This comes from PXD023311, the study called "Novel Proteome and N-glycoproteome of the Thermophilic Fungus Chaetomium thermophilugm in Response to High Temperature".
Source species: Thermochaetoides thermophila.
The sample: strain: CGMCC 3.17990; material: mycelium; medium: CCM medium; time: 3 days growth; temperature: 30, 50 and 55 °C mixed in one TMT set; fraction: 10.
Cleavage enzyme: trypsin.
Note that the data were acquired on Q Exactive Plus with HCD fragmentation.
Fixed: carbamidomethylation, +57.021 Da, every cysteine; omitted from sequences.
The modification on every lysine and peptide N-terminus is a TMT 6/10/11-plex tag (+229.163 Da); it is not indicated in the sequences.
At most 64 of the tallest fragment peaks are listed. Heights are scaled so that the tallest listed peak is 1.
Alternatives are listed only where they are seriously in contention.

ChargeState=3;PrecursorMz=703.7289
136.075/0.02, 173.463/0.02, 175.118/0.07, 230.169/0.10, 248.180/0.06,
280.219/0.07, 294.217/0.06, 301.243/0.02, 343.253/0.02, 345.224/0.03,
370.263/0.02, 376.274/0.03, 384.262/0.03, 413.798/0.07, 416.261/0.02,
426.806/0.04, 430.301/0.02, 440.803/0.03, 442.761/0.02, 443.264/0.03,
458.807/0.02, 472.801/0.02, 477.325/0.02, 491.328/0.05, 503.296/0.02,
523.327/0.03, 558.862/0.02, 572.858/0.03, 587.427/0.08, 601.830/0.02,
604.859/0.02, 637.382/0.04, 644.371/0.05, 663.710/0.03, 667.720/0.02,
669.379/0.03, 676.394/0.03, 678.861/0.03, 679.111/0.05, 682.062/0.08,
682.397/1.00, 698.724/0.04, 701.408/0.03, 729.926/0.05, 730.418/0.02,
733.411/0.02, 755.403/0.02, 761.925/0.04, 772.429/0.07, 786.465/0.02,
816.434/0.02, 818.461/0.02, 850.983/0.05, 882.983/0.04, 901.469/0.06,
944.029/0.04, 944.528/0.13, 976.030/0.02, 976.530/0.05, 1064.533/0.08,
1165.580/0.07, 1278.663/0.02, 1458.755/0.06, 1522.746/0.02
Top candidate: KPM[Oxidation]ITYEQGLEVAR, 0.99
Formula: C88[13C]8H159N21[15N]2O27S
Monoisotopic mass: 2108.1706 Da
Bond coverage: 11 of 13
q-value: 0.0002
Species: Chaetomium thermophilum
Measured neutral mass: 2108.165 Da
Matched peaks:
136.075/0.02 "Imm-Y", 173.463/0.02 "?", 175.118/0.07 "y1", 230.169/0.10 "whole tag", 248.180/0.06 "?",
280.219/0.07 "?", 294.217/0.06 "b1²⁺", 301.243/0.02 "?", 343.253/0.02 "?", 345.224/0.03 "y3",
370.263/0.02 "?", 376.274/0.03 "?", 384.262/0.03 "?", 413.798/0.07 "?", 416.261/0.02 "b3²⁺",
426.806/0.04 "?", 430.301/0.02 "?", 440.803/0.03 "?", 442.761/0.02 "?", 443.264/0.03 "?",
458.807/0.02 "?", 472.801/0.02 "b4²⁺", 477.325/0.02 "?", 491.328/0.05 "?", 503.296/0.02 "?",
523.327/0.03 "b5²⁺", 558.862/0.02 "?", 572.858/0.03 "?", 587.427/0.08 "b1", 601.830/0.02 "?",
604.859/0.02 "b6²⁺", 637.382/0.04 "?", 644.371/0.05 "y6", 663.710/0.03 "?", 667.720/0.02 "?",
669.379/0.03 "b7²⁺", 676.394/0.03 "?", 678.861/0.03 "?", 679.111/0.05 "?", 682.062/0.08 "?",
682.397/1.00 "precursor-CH4SO³⁺", 698.724/0.04 "?", 701.408/0.03 "?", 729.926/0.05 "?", 730.418/0.02 "?",
733.411/0.02 "b8²⁺", 755.403/0.02 "y7-NH3", 761.925/0.04 "b9²⁺", 772.429/0.07 "y7", 786.465/0.02 "?",
816.434/0.02 "?", 818.461/0.02 "b10²⁺", 850.983/0.05 "?", 882.983/0.04 "b11²⁺", 901.469/0.06 "y8",
944.029/0.04 "?", 944.528/0.13 "?", 976.030/0.02 "?", 976.530/0.05 "?", 1064.533/0.08 "y9",
1165.580/0.07 "y10", 1278.663/0.02 "y11", 1458.755/0.06 "y13-CH4SO", 1522.746/0.02 "y13"